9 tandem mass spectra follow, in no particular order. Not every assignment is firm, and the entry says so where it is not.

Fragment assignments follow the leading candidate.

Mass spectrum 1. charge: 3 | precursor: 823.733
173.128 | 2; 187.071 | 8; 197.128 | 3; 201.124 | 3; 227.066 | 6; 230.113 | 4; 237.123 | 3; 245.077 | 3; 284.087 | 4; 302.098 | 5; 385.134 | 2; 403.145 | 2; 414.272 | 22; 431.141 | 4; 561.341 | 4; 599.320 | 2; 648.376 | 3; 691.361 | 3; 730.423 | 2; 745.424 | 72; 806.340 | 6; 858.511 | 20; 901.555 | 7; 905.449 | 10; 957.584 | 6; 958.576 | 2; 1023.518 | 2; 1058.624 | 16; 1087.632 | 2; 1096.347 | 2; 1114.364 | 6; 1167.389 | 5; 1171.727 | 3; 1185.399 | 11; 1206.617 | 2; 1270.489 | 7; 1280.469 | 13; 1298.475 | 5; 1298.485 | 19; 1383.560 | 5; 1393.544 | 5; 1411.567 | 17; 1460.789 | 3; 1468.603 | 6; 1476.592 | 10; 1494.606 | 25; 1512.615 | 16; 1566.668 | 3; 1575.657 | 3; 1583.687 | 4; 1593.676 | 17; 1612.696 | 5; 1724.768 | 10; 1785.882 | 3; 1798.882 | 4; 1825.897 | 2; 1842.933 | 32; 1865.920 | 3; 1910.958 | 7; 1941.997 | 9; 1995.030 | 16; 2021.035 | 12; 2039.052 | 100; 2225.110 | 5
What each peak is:
414.272: y4
561.341: y5 +F
648.376: y6 +S
745.424: y7 +P
858.511: y8 +L
957.584: y9 +V
1058.624: y10 +T
1842.933: y17
1941.997: y18 +V
2039.052: y19 +P
2225.110: y21 +GE
245.077: b2 +ED
302.098: b3 +G
431.141: b4 +E
1114.364: b10
1185.399: b11 +A
1298.485: b12 +L
1411.567: b13 +I
1512.615: b14 +T
1724.768: b16 +VL
1825.897: y17-NH3
2021.035: y19-H2O
227.066: b2-H2O
284.087: b3-H2O
1096.347: b10-H2O
1167.389: b11-H2O
1280.469: b12-H2O
1494.606: b14-H2O
1593.676: b15-H2O
403.145: a4
1270.489: a12
173.128: internal TV-CO
187.071: internal GE
197.128: internal PV
201.124: internal TV
599.320: internal PSFPGI
Peptide matches:
- EDGEPVGYNDALITVLPSFPGIK + a calcium ion in place of two protons (+37.947 Da) (site open) (prob. 90%)
Measured neutral mass: 2468.177 Da

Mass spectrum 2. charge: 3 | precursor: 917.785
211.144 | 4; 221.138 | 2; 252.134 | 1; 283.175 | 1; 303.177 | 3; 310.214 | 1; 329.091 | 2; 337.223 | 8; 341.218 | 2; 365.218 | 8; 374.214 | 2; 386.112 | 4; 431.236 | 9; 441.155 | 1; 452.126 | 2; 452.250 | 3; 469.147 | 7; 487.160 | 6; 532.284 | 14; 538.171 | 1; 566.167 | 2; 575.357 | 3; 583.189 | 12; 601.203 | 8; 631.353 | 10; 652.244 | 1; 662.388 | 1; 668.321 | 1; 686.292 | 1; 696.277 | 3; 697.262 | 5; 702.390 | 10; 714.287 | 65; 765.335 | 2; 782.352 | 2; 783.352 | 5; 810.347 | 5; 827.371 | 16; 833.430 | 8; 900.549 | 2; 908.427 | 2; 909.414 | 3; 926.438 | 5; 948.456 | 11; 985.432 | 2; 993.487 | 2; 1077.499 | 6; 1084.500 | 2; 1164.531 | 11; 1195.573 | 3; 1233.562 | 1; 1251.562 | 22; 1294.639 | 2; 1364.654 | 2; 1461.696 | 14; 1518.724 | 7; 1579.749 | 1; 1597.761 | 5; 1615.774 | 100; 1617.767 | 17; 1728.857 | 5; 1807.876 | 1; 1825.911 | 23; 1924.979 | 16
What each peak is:
303.177: y3 +GAR
374.214: y4 +A
431.236: y5 +G
532.284: y6 +T
631.353: y7 +V
702.390: y8 +A
833.430: y9 +M
948.456: y10 +D
1077.499: y11 +E
1164.531: y12 +S
1251.562: y13 +S
1364.654: y14 +I
1461.696: y15 +P
1518.724: y16 +G
1615.774: y17 +P
1728.857: y18 +L
1825.911: y19 +P
1924.979: y20 +V
329.091: b3 +C[Pyro-carbamidomethyl]AN
386.112: b4 +G
487.160: b5 +T
601.203: b6 +N
714.287: b7 +L
827.371: b8 +L
926.438: b9 +V
1233.562: y13-H2O
1597.761: y17-H2O
469.147: b5-H2O
583.189: b6-H2O
696.277: b7-H2O
697.262: b7-NH3
810.347: b8-NH3
908.427: b9-H2O
909.414: b9-NH3
686.292: a7
211.144: internal PL
252.134: internal PGP
310.214: internal LVP
341.218: internal NLL
365.218: internal PLPG
452.250: internal PGPIS
575.357: internal PLPGPI
Peptide matches:
- C[Pyro-carbamidomethyl]ANGTNLLVPLPGPISSEDMAVTGAGAR (prob. 70%)
- something unlisted (prob. 30%)
Measured neutral mass: 2750.333 Da

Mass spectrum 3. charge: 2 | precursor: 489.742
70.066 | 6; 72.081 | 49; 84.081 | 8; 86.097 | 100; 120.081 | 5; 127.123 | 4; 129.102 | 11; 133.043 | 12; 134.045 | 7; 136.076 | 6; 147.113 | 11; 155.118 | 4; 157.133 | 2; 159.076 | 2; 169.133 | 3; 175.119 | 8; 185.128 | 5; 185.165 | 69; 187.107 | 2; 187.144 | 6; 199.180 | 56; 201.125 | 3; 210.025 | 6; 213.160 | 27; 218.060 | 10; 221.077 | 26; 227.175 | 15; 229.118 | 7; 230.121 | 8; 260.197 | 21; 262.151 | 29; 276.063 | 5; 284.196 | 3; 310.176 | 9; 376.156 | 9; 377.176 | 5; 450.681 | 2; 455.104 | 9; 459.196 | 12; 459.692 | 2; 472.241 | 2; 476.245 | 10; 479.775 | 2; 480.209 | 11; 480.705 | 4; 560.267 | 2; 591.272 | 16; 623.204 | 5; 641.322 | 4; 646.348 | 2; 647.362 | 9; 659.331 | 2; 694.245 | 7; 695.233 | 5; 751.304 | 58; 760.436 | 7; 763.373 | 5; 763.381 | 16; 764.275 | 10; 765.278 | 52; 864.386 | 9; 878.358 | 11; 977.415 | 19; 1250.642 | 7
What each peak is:
175.119: y1 +R
262.151: y2 +S
377.176: y3 +D
476.245: y4 +V
591.272: y5 +D
751.304: y6 +C[Carbamidomethyl]
376.156: y6 2+
864.386: y7 +L
227.175: b2 +LL
199.180: a2
276.063: internal C[Carbamidomethyl]D
72.081: imm(V)
86.097: imm(L/I)
133.043: imm(C(cam))
Peptide matches:
- LLC[Carbamidomethyl]DVDSR via the M+1 peak (prob. 99%)
Bond coverage: 7 of 7
Measured neutral mass: 977.469 Da (M+1 peak)
Order not shown by the fragments: none

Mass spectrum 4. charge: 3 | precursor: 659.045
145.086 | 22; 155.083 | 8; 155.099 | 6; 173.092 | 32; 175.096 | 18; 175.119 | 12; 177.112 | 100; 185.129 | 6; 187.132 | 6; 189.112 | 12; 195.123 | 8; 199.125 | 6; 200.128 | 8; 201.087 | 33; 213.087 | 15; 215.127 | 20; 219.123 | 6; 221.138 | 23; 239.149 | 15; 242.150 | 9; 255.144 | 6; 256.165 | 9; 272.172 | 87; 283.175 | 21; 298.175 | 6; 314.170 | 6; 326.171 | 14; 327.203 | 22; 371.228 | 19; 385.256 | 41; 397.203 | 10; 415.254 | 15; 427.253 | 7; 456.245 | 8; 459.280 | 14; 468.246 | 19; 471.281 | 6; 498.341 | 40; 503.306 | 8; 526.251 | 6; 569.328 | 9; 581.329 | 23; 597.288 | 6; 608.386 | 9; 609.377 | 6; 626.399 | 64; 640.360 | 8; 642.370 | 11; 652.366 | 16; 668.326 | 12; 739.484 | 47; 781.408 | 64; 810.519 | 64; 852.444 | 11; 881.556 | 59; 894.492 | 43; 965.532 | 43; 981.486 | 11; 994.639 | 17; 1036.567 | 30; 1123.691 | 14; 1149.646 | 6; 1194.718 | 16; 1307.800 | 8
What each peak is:
397.203: y3 +D[Cation:Na]LK
852.444: y7
981.486: y8 +E
626.399: b5
881.556: b8 +VGV
994.639: b9 +L
1123.691: b10 +E
608.386: b5-H2O
609.377: b5-NH3
Peptide matches:
- KVLREVGVLEVLQDDLK and a sodium ion in place of a proton (+21.982 Da), position not fixed by the fragments (prob. 30%)
- something unlisted (prob. 70%)
Measured neutral mass: 1974.113 Da

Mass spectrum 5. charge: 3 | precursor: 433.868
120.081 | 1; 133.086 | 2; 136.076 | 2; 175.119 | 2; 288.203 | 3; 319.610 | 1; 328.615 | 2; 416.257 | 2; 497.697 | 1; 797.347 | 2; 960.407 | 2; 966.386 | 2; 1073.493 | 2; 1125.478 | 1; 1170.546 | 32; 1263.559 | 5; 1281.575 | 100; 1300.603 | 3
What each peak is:
175.119: y1 +R
288.203: y2 +L
797.347: y6
960.407: y7 +Y
1073.493: y8 +L
1170.546: y9 +P
1125.478: b9
136.076: imm(Y)
Peptide matches:
- EPLYDINELR, carrying a calcium ion in place of two protons (+37.947 Da) at an undetermined site (prob. 90%)
Measured neutral mass: 1298.582 Da

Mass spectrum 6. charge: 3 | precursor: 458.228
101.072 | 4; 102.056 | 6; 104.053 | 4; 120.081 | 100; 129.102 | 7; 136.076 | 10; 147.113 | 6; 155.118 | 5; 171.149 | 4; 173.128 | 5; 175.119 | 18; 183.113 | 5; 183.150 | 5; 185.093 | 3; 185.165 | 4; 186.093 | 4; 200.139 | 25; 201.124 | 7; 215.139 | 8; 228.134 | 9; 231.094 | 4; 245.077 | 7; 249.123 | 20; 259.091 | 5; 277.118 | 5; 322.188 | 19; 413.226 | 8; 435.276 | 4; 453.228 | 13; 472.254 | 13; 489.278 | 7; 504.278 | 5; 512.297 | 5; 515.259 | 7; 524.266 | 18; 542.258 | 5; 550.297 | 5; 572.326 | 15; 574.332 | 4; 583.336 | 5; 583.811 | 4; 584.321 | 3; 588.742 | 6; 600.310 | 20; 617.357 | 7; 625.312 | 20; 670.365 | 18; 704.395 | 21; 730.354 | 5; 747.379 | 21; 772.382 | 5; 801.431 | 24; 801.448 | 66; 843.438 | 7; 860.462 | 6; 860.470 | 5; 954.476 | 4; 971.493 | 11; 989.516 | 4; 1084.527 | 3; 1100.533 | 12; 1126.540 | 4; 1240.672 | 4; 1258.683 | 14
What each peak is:
175.119: y1 +R
413.226: y3 +HT
512.297: y4 +V
583.336: y5 +A
670.365: y6 +S
228.134: b2 +NI
1126.540: y10-H2O
200.139: a2
102.056: imm(E)
104.053: imm(M)
Peptide matches:
- NIEDVMSAVHTR via the M+1 peak (prob. 90%)
Bond coverage: 6 of 11
Measured neutral mass: 1371.662 Da (M+1 peak)
Order not shown by the fragments: N1-I2, E3-M6, H10-T11

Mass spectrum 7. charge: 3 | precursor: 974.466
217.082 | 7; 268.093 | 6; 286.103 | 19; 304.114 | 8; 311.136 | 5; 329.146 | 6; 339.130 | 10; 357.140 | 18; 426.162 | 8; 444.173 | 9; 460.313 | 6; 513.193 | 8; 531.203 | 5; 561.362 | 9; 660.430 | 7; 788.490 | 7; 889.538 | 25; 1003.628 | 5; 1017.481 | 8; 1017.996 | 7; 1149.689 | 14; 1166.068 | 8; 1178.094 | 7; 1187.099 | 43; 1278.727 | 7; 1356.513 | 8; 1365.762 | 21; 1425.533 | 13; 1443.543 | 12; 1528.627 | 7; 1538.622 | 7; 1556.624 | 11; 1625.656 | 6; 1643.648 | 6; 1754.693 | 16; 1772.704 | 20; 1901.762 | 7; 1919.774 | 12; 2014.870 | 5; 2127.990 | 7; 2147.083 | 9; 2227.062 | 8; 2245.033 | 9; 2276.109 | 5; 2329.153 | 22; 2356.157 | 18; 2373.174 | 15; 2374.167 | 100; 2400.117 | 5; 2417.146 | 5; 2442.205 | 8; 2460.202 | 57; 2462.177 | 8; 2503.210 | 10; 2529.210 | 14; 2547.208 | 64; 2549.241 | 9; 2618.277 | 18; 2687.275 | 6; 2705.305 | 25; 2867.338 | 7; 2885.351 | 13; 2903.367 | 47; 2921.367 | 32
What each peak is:
460.313: y4
561.362: y5 +T
660.430: y6 +V
788.490: y7 +Q
889.538: y8 +T
1149.689: y10 +FL
1278.727: y11 +E
1365.762: y12 +S
2147.083: y19
2276.109: y20 +E
2373.174: y21 +P
1187.099: y21 2+
2460.202: y22 +S
2618.277: y24 +AS
2705.305: y25 +S
217.082: b2 +ES
304.114: b3 +S
1356.513: b13
1443.543: b14 +S
1556.624: b15 +I
1643.648: b16 +S
1772.704: b17 +E
1919.774: b18 +F
2356.157: y21-NH3
1178.094: y21-H2O 2+
2442.205: y22-H2O
2529.210: y23-H2O
2687.275: y25-H2O
286.103: b3-H2O
357.140: b4-H2O
444.173: b5-H2O
531.203: b6-H2O
1425.533: b14-H2O
1538.622: b15-H2O
1625.656: b16-H2O
1754.693: b17-H2O
1901.762: b18-H2O
1528.627: a15
2921.367: precursor
Peptide matches:
- ESSASSPELATEESISEFLTQVTTLVK + a calcium ion in place of two protons (+37.947 Da) (site open) (prob. 90%)
Measured neutral mass: 2920.376 Da

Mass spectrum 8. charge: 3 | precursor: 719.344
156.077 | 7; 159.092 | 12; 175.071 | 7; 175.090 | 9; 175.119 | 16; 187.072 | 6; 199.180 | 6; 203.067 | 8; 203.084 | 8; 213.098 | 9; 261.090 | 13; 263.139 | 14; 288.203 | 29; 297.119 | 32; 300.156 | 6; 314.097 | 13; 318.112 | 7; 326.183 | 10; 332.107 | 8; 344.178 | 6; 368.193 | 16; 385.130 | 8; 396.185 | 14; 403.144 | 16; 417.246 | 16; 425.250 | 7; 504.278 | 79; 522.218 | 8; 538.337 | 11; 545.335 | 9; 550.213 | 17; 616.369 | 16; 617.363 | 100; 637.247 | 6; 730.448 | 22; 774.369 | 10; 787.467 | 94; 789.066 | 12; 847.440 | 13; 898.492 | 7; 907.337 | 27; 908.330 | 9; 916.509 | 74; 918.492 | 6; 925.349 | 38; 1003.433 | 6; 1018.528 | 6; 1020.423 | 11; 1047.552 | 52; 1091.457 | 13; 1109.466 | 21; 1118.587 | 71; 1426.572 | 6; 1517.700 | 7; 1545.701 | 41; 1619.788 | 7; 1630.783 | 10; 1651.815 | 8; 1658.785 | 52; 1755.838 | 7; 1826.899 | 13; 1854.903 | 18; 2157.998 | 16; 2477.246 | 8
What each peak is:
175.119: y1 +R
288.203: y2 +L
417.246: y3 +E
504.278: y4 +S
617.363: y5 +L
730.448: y6 +I
787.467: y7 +G
916.509: y8 +E
1047.552: y9 +M
1118.587: y10 +A
203.067: b2 +N[Deamidated]S
332.107: b3 +E
403.144: b4 +A
550.213: b5 +F
637.247: b6 +S
925.349: b9 +SNS
1109.466: b11 +IA
1426.572: b14 +MEG
898.492: y8-H2O
314.097: b3-H2O
385.130: b4-H2O
907.337: b9-H2O
908.330: b9-NH3
1020.423: b10-H2O
1091.457: b11-H2O
175.071: a2
522.218: a5
175.090: internal AM-CO
187.072: internal EG
203.084: internal AM
261.090: internal ME
300.156: internal EGI
318.112: internal MEG
Peptide matches:
- N[Deamidated]SEAFSSNSIAMEGILSELR (prob. 99%)
Bond coverage: 16 of 19
Measured neutral mass: 2155.010 Da
Order not shown by the fragments: N1-S2, S7-S9

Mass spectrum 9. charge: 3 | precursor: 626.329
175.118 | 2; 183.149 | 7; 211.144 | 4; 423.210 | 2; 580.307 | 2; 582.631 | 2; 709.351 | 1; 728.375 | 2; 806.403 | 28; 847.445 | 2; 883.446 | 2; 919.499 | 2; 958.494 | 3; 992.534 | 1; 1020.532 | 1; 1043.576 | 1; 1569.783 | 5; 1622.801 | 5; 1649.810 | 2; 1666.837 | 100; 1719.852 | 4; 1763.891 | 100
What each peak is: no assignments
Peptide matches: unassigned
Measured neutral mass: 1875.965 Da

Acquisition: Origin (species): Arabidopsis thaliana. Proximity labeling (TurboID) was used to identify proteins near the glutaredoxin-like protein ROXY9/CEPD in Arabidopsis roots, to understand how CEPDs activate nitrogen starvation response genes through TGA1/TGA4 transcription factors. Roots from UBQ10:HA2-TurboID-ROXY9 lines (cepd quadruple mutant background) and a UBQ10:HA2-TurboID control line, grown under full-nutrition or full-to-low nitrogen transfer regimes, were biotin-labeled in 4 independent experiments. The digesting enzyme was trypsin. The mass spectrometer was Q Exactive HF. Charge deconvolution was applied to those fragments whose charge was readable.